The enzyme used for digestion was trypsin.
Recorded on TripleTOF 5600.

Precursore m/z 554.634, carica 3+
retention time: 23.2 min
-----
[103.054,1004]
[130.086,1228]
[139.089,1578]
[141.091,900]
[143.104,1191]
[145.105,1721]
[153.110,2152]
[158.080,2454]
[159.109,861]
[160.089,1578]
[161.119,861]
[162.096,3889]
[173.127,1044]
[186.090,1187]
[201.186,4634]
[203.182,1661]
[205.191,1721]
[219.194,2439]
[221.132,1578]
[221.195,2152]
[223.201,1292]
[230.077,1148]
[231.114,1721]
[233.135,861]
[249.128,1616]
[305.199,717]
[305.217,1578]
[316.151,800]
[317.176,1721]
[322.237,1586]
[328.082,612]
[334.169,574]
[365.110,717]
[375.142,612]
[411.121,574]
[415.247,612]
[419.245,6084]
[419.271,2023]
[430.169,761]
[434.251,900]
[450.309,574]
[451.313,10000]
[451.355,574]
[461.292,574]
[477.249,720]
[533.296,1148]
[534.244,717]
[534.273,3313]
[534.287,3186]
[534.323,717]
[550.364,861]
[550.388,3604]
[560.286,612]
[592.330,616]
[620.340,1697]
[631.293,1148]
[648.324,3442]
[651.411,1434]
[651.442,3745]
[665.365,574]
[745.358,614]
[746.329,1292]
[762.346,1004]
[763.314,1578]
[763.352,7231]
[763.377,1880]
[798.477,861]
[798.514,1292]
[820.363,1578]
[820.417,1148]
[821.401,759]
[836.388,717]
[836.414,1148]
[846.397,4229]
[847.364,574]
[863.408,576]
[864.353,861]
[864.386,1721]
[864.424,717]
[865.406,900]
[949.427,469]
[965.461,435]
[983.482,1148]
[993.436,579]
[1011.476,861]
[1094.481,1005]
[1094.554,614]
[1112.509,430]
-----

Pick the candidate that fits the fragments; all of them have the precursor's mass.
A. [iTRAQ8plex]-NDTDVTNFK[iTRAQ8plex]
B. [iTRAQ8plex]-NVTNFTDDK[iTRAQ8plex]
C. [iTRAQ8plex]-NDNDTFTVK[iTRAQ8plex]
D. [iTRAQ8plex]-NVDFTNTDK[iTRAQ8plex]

C, that is, [iTRAQ8plex]-NDNDTFTVK[iTRAQ8plex].

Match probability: 99%
Annotation:
- 451.31: y1
- 763.35: b4
- 846.40: b5-H2O
- 651.44: y3
- 550.39: y2
- 648.32: b3
- 534.29: b2
- 864.39: b5
- 620.34: a3
- 746.33: b4-NH3
- 798.51: y4
- 631.29: b3-NH3
- 1011.48: b6
- 847.36: b5-NH3
- 1112.51: b7